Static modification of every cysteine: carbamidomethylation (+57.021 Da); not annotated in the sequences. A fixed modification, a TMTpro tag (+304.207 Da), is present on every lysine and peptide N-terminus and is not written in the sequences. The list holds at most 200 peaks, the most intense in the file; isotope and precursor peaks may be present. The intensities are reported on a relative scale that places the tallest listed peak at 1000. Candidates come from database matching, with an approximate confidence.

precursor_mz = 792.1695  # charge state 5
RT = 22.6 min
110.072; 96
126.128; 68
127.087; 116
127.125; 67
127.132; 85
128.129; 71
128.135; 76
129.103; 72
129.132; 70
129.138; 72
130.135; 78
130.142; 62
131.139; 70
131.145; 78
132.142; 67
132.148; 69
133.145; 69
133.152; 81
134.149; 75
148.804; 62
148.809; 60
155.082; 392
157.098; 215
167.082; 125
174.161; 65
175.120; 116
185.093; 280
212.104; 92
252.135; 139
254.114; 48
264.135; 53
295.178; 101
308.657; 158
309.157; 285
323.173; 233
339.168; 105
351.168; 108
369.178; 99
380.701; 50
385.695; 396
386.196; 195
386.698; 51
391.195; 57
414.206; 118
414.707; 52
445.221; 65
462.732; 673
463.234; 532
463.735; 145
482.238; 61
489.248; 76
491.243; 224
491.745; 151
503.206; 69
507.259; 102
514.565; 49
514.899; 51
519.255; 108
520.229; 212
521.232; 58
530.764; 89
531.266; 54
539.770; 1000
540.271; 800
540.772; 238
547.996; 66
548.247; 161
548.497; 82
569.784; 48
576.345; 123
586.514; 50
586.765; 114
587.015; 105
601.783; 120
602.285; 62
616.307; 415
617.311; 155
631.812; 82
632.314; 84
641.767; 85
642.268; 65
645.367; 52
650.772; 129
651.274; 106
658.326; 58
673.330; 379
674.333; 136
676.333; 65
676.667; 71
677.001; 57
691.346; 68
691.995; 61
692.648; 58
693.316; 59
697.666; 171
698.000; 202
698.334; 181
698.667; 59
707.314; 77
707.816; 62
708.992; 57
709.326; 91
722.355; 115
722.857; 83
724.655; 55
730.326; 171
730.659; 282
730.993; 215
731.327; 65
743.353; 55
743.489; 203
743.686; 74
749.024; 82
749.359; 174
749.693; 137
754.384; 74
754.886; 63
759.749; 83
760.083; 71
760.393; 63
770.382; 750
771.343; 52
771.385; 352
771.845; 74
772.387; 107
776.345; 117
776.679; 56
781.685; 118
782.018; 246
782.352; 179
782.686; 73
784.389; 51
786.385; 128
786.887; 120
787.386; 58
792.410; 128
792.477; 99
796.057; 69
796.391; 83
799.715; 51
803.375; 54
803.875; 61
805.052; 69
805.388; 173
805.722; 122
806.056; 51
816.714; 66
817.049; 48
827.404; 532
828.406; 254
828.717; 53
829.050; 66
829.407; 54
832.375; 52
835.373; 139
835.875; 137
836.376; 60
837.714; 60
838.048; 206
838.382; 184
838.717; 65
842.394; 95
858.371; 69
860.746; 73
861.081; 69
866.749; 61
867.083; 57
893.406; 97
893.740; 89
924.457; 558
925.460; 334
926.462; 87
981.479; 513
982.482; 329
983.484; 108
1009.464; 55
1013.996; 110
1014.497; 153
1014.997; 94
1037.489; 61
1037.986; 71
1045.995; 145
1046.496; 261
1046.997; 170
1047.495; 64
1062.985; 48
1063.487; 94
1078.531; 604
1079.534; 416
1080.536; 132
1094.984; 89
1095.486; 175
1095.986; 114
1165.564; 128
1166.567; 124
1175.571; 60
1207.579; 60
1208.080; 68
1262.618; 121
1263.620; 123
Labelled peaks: {"110.072": "H immonium", "126.128": "reporter ion", "127.087": "PG-CO internal", "127.125": "reporter ion", "127.132": "reporter ion", "128.129": "reporter ion", "128.135": "reporter ion", "129.132": "reporter ion", "129.138": "reporter ion", "130.135": "reporter ion", "130.142": "reporter ion", "131.139": "reporter ion", "131.145": "reporter ion", "132.142": "reporter ion", "132.148": "reporter ion", "133.145": "reporter ion", "133.152": "reporter ion", "134.149": "reporter ion", "155.082": "PG internal", "157.098": "PS-CO internal", "167.082": "PS-H2O internal", "175.120": "y1", "185.093": "PS internal", "212.104": "NP internal", "252.135": "PGP internal", "308.657": "y6++", "309.157": "PGPG internal", "323.173": "PGPA internal", "339.168": "PSPG internal", "369.178": "PSPS internal", "380.701": "b4-H3PO4++", "385.695": "y8++", "386.196": "y8++ M+1", "386.698": "y8++ M+2", "391.195": "y3", "414.206": "y9++", "414.707": "y9++ M+1", "462.732": "y10++", "463.234": "PGPGPG internal", "482.238": "y11-H2O++", "491.243": "y11++", "491.745": "y11++ M+1", "503.206": "b5++", "507.259": "PGPAPS internal", "514.565": "b10+++", "514.899": "b10+++ M+1", "519.255": "y5", "520.229": "PGGHGN internal", "521.232": "PGGHGN internal M+1", "530.764": "y12-H2O++", "531.266": "y12-H2O++ M+1", "539.770": "y12++", "540.271": "y12++ M+1", "540.772": "y12++ M+2", "576.345": "b2", "601.783": "b8-H3PO4++", "602.285": "b8-H3PO4++ M+1", "616.307": "y6", "617.311": "y6 M+1", "631.812": "y14++", "632.314": "y14++ M+1", "641.767": "b8-H2O++", "642.268": "b8-H2O++ M+1", "645.367": "b3-H3PO4", "650.772": "b8++", "651.274": "b8++ M+1", "658.326": "b9-H3PO4++", "673.330": "y7", "674.333": "y7 M+1", "707.314": "b9++", "707.816": "b9++ M+1", "722.355": "b10-H3PO4++", "722.857": "b10-H3PO4++ M+1", "730.326": "b17+++", "730.659": "b17+++ M+1", "730.993": "b17+++ M+2", "731.327": "b17+++ M+3", "760.393": "b4-H3PO4", "770.382": "y8", "771.343": "b10++", "771.385": "y8 M+1", "771.845": "b10++ M+1", "772.387": "y8 M+2", "781.685": "b19+++", "782.018": "b19+++ M+1", "782.352": "b19+++ M+2", "782.686": "b19+++ M+3", "786.385": "b11-H3PO4++", "786.887": "b11-H3PO4++ M+1", "787.386": "b11-H3PO4++ M+2", "827.404": "y9", "828.406": "y9 M+1", "829.407": "y9 M+2", "835.373": "b11++", "835.875": "b11++ M+1", "836.376": "b11++ M+2", "837.714": "b21+++", "858.371": "b4", "924.457": "y10", "925.460": "y10 M+1", "926.462": "y10 M+2", "981.479": "y11", "982.482": "y11 M+1", "983.484": "y11 M+2", "1045.995": "b17-H3PO4++", "1046.496": "b17-H3PO4++ M+1", "1046.997": "b17-H3PO4++ M+2", "1047.495": "b17-H3PO4++ M+3", "1078.531": "y12", "1079.534": "y12 M+1", "1080.536": "y12 M+2", "1094.984": "b17++", "1095.486": "b17++ M+1", "1095.986": "b17++ M+2", "1165.564": "y13", "1166.567": "y13 M+1", "1262.618": "y14", "1263.620": "y14 M+1"}
Proposed sequence: RDS[+79.9663]DM[+15.9949]ASHIQQPGGHGNPGPAPSPSPGPGPGPGASER
Conf.: highly likely
Not ruled out: RDSDM[+15.9949]AS[+79.9663]HIQQPGGHGNPGPAPSPSPGPGPGPGASER - less likely
Formula: C155[13C]7H252N51[15N]2O59PS | Monoisotopic mass: 3955.7982 Da | Error: +3.3 ppm | Matched intensity: 74% | Neutral mass: 3955.811 Da | Stretches of unproven order: R1-D2, S3-D4, A6-H8, P12-N17, P18-G19, P20-A21, P22-S23, G33-A34, S35-E36

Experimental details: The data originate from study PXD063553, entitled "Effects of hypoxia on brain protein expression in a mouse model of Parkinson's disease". The sample derives from Mus musculus. The sample: strain: C57BL/6J; material: substantia nigra; extract: phosphopeptide enrichment (Fe-NTA); method: TMTpro multiplex, Orbitrap LC-MS/MS; mixed conditions: alpha-synuclein monomer or preformed fibril injection, normoxia (21% oxygen) or hypoxia (11% oxygen). Protease for the digest: trypsin. The method of fragmentation was HCD.